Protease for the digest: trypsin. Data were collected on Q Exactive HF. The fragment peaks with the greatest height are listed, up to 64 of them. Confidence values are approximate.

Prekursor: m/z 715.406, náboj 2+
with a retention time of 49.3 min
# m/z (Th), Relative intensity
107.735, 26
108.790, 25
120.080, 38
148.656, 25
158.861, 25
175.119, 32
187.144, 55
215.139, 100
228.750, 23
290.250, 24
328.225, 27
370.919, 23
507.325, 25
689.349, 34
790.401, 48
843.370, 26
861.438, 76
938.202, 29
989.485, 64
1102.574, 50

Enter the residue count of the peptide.
Residues: 13.

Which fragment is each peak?
175.119 (y1) | 689.349 (y6) | 790.401 (y7) | 861.438 (y8) | 989.485 (y9) | 1102.574 (y10) | 215.139 (b2) | 328.225 (b3) | 187.144 (a2)

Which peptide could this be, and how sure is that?
TLIIQATGTLNER 0.99